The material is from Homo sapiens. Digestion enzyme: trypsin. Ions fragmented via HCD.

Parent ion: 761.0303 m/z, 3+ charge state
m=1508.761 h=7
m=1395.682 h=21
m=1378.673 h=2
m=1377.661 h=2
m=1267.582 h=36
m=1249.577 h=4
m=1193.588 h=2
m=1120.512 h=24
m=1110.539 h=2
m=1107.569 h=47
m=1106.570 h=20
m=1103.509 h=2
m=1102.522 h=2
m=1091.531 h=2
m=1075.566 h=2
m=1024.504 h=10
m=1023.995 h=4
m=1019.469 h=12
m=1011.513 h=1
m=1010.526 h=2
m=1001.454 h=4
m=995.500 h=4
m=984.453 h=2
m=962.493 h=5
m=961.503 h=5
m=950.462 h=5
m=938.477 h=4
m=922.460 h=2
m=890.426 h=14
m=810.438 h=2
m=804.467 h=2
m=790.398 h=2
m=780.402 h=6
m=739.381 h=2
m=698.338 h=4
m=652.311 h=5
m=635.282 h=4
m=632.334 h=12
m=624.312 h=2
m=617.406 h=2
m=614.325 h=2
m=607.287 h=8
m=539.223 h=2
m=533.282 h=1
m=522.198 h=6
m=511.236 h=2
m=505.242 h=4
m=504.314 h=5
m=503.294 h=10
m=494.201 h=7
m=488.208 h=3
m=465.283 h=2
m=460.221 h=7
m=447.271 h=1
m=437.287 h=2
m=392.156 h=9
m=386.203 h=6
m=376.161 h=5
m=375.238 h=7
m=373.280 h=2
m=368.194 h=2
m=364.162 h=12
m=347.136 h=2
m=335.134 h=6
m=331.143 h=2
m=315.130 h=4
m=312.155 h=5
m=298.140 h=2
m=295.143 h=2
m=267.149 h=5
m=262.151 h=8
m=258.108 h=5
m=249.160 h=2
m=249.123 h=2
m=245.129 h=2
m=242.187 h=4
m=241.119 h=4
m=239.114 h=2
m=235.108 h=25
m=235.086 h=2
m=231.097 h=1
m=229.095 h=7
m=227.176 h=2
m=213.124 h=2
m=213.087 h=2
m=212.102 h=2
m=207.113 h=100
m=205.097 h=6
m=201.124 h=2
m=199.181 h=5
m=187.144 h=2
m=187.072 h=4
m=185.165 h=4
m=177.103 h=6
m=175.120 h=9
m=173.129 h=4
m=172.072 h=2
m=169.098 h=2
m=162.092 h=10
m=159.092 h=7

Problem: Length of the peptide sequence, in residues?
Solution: 19 residues long.

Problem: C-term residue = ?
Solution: Arginine (R)

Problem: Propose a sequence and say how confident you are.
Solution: SFFGGNYIKFTEEEEQLSR (0.99)

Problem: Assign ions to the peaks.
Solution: 175.120 -> y1, 262.151 -> y2, 375.238 -> y3, 503.294 -> y4, 632.334 -> y5, 890.426 -> y7, 1019.469 -> y8, 1120.512 -> y9, 1267.582 -> y10, 1395.682 -> y11, 698.338 -> y11 2+, 1508.761 -> y12, 950.462 -> y16 2+, 1023.995 -> y17 2+, 235.108 -> b2, 245.129 -> y2-NH3, 614.325 -> y5-H2O, 1001.454 -> y8-H2O, 1249.577 -> y10-H2O, 1377.661 -> y11-H2O, 364.162 -> b3-H2O, 207.113 -> a2, 172.072 -> int. GN, 173.129 -> int. LS-CO, 177.103 -> int. FG-CO, 201.124 -> int. LS, 205.097 -> int. FG, 213.087 -> int. TE-H2O, 229.095 -> int. GGN, 231.097 -> int. TE, 242.187 -> int. IK, 249.123 -> int. FT, 258.108 -> int. EQ, 267.149 -> int. FF-CO, 295.143 -> int. FF, 335.134 -> int. GNY, 376.161 -> int. FGGN, 392.156 -> int. GGNY, 1378.673 -> y11-H2O isotope

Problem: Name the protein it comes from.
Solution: Cocaine esterase (CES2, O00748), residues 467 to 485.